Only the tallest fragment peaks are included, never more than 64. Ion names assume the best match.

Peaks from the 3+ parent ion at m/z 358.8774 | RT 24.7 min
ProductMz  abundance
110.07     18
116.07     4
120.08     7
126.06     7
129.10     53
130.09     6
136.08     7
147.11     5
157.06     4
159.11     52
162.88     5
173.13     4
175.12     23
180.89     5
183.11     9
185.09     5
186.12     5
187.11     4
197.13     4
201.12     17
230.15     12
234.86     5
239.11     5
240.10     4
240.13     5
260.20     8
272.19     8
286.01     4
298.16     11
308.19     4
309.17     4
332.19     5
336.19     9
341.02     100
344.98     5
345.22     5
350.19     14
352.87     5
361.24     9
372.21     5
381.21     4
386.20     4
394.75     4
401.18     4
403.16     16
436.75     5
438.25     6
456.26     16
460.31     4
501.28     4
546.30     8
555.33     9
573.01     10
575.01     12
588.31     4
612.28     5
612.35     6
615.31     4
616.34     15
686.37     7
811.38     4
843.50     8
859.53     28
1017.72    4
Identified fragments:
260.20 → y2
361.24 → y3
460.31 → y4
345.22 → y6++
386.20 → b3
615.31 → b5
240.13 → b2-H2O
185.09 → b3-NH3++
230.15 → a2
352.87 → precursor-H2O+++
Peptide matches: {"KEQQTVTKL": "strong, 85%", "something unlisted": "very weak, 15%"}
Monoisotopic mass: 1073.6081 Da
Bond coverage: 4 of 8
Protein: Uveal autoantigen with coiled-coil domains and ankyrin repeats (UACA, Q9BZF9)
Position in protein: 1144-1152
Residues the ladder does not order: K1-Q3, Q4-T5, K8-L9

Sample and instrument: Sampled organism(s): Homo sapiens. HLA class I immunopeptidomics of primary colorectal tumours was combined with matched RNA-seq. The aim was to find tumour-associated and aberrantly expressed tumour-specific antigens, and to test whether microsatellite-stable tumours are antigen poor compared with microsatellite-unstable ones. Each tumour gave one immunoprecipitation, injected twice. Experimental condition: material: primary tumor tissue (colon); clinical group: colorectal adenocarcinoma; extract: HLA class I peptides (W6/32 immunoprecipitation). Protease: none. Recorded on Orbitrap Ascend.